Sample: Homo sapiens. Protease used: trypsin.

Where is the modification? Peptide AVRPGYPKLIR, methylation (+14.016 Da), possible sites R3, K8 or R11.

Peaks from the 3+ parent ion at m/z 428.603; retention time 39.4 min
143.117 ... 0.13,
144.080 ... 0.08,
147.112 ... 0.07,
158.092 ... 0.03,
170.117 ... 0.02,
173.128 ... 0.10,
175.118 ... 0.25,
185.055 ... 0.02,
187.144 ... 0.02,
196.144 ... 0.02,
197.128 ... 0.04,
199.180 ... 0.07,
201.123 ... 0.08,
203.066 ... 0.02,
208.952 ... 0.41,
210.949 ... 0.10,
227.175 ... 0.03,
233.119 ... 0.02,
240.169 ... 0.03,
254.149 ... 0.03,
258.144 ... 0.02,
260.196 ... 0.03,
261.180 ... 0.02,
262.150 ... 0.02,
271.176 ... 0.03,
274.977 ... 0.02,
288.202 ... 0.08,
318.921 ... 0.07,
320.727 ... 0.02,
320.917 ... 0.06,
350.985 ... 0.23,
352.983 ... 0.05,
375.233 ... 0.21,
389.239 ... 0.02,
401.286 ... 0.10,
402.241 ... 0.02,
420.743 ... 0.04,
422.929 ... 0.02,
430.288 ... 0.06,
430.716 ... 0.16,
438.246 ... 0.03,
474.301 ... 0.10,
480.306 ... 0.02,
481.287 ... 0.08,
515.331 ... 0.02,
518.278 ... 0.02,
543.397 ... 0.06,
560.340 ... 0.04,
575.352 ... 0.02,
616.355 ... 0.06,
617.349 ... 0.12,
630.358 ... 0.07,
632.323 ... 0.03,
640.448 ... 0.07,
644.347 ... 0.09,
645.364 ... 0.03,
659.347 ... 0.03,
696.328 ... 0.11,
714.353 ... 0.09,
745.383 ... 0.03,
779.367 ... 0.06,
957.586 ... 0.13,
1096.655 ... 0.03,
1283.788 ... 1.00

With the modification at K8, the peptide reads AVRPGYPK(me)LIR. A fit to y1 at 175.118, y2 at 288.202 and y3 at 401.286 is obtained with K8 and not with R11. Ion(s) b5 at 481.287, b6 at 644.347 and y8 at 957.586: match for K8, no match for R3.

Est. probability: 90%
Ion assignments: {"175.118": "y1", "288.202": "y2", "401.286": "y3", "543.397": "y4", "640.448": "y5", "320.727": "y5++", "957.586": "y8", "481.287": "b5", "644.347": "b6", "158.092": "y1-NH3", "271.176": "y2-NH3", "1096.655": "y9-NH3", "143.117": "a2", "616.355": "a6", "422.929": "prec-NH3+++", "1283.788": "prec"}